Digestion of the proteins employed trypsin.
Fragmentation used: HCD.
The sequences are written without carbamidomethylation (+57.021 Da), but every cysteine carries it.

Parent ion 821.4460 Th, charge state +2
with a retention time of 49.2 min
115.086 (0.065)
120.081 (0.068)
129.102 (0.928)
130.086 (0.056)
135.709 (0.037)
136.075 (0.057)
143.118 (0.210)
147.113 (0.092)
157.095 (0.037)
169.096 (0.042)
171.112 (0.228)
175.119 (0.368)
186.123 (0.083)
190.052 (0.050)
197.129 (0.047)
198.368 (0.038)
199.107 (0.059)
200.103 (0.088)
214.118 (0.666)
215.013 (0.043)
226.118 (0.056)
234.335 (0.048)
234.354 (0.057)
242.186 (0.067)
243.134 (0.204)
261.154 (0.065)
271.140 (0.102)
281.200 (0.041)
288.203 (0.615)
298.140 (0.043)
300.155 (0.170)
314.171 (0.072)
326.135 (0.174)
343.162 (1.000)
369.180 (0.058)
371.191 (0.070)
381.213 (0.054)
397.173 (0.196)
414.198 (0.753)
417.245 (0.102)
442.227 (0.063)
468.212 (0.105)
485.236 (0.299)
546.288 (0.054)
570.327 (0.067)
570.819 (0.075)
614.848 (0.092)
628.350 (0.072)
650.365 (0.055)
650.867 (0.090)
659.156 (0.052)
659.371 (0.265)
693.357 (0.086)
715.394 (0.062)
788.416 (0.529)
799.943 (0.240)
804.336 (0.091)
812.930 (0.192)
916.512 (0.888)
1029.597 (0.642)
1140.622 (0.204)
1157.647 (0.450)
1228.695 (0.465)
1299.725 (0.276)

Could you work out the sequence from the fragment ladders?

The precursor at m/z 821.4460 with charge 2+ has a neutral mass of 1640.877 Da.

The y ions, taken from the C-terminus, build up from water plus a proton (19.018):
y1 175.119: +156.101 = R
y2 288.203: +113.084 = L/I
y3 417.245: +129.042 = E
y4 546.288: +129.043 = E
y5 659.371: +113.083 = L/I
y6 788.416: +129.045 = E
y7 916.512: +128.096 = K
y8 1029.597: +113.085 = L/I
y9 1157.647: +128.050 = Q
y10 1228.695: +71.048 = A
y11 1299.725: +71.030 = A
Beyond the last y ion, up to the whole peptide (MH+): 342.16 = a gap of unknown composition

b series (read from the N-terminus; start 1.007, a proton):
b2 214.118: +213.111 = possibly G + R, or N + V
b3 343.162: +129.044 = E
b4 414.198: +71.036 = A
b5 485.236: +71.038 = A

Putting the steps together: (213.111 Da)EAAQLKELEELR. This is not a full sequence. I and L are not distinguished.

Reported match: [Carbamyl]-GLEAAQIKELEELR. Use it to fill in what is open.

[Carbamyl]-GL accounts for the 213.111 gap (calc. 213.111).
Whole peptide: calculated 1640.873 Da, measured 1640.877.

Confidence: 99%
Peak identities: 175.119 y1, 186.123 a2, 200.103 internal-AQ, 214.118 b2, 242.186 internal-IK, 243.134 internal-LE, 271.140 internal-AAQ, 288.203 y2, 314.171 internal-LEA, 343.162 b3, 414.198 b4, 417.245 y3, 485.236 b5, 546.288 y4, 570.327 y9-H2O(2+), 570.819 y9-NH3(2+), 614.848 y10(2+), 650.365 y11(2+), 659.371 y5, 788.416 y6, 812.930 precursor-NH3(2+), 916.512 y7, 1029.597 y8, 1140.622 y9-NH3, 1157.647 y9, 1228.695 y10, 1299.725 y11